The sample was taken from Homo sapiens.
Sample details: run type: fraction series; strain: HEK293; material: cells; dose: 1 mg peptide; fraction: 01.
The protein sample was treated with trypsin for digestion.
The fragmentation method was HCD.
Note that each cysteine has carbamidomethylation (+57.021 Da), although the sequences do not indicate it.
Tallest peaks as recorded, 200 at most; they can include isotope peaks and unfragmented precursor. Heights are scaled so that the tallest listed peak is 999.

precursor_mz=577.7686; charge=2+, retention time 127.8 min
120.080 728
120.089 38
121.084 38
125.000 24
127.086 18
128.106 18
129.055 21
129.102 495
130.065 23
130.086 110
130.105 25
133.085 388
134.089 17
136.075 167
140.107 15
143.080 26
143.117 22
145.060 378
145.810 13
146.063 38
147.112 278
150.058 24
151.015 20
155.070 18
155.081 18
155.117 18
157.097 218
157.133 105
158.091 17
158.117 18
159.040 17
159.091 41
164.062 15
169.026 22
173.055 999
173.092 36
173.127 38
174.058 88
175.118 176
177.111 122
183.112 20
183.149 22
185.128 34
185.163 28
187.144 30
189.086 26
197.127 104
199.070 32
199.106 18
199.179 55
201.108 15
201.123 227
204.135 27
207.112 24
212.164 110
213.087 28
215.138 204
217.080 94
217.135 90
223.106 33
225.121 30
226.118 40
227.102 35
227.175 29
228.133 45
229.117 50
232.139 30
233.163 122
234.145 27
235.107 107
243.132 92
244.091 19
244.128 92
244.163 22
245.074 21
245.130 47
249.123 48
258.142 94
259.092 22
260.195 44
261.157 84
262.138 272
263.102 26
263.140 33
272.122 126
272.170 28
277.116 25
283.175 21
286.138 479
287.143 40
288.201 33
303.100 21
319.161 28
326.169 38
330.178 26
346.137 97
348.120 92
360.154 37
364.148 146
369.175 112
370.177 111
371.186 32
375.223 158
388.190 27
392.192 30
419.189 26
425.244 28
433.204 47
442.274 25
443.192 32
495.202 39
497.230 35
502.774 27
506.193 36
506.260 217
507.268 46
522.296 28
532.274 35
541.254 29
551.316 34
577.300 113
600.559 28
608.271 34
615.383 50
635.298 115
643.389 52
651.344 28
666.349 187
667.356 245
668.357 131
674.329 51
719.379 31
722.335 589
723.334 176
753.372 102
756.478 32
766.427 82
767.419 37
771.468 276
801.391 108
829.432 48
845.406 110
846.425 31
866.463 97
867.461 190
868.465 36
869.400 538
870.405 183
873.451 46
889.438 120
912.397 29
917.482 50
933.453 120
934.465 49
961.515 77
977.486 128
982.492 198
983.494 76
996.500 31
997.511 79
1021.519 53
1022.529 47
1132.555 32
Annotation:
y1 +K	147.112
y2 +D	262.138
y3 +L	375.223
y4 +M	506.260
y5 +E	635.298
y6 +S	722.335
y7 +F	869.400
y8 +L	982.492
b1 +[+43.0058]-E	173.055
b2 +L	286.138
b3 +F	433.204
y1-18	129.102
y1-17	130.086
y2-18	244.128
a1	145.060
a2	258.142
int SE-28	189.086
int SE-18	199.070
int LD-28	201.123
int FS-28	207.112
int SE	217.080
int ML-28	217.135
int LD	229.117
int LF-28	233.163
int FS	235.107
int ML	245.130
int LF	261.157
int FSE-18	346.137
int SEM	348.120
int MLD	360.154
int FSE	364.148
immonium F	120.080
immonium F 13C	121.084
y1-18 13C	130.105
a1 13C	146.063
b1 13C	174.058
y2 13C	263.140
b2 13C	287.143
y4 13C	507.268
y6 13C	723.334
y7 13C	870.405
y8 13C	983.494
Ranked matches:
* [+43.0058]-ELFSEMLDK	99%
Chemical formula: C50H79N11O18S
Theoretical neutral mass: 1153.5325 Da
Precursor mass error: -8.5 ppm
Share of listed intensity explained: 53%
Protein match: Intraflagellar transport protein 27 homolog (IFT27, Q9BW83)
Residues: 69-77
Residues the ladder does not order: none